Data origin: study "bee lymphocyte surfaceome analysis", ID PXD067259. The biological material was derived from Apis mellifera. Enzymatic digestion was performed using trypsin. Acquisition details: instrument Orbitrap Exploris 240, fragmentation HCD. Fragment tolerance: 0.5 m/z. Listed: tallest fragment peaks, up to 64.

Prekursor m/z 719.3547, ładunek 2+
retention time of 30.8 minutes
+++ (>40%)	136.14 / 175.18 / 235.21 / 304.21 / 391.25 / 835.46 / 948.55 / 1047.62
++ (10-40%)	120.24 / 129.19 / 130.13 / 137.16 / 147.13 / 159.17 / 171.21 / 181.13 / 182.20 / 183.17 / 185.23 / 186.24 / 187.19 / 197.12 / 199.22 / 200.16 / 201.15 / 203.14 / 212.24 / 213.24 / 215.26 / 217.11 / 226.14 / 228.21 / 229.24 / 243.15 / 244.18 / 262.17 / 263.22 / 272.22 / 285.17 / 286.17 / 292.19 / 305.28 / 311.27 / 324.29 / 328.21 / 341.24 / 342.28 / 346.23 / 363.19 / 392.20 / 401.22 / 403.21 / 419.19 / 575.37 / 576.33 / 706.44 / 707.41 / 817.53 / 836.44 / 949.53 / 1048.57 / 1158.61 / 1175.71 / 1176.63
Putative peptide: VYQVLEMGVDER
How sure: 0.99
Other contenders: n/a
Mods: none
Elemental formula: C62H100N16O21S
Calculated monoisotopic mass: 1436.6970 Da
Mass error: -1.5 ppm
Matched intensity: 55%
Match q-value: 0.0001
Source protein: Sortilin-related receptor (408987, A0A7M7H280)
Position in protein: 1488-1499
Precursor neutral mass: 1436.695 Da
Order taken from the database: V1-Y2, G8-V9
Ions assigned:
y1: 175.18
y2: 304.21
y3: 419.19
y5: 575.37
y6: 706.44
y7: 835.46
y8: 948.55
y9: 1047.62
y10: 1175.71
b2: 263.22
b3: 391.25
y3-H2O: 401.22
y10-NH3: 1158.61
a2: 235.21
a3: 363.19
Y immonium: 136.14
b3 isotope: 392.20
y5 isotope: 576.33
y6 isotope: 707.41
y7 isotope: 836.44
y8 isotope: 949.53
y9 isotope: 1048.57
y10 isotope: 1176.63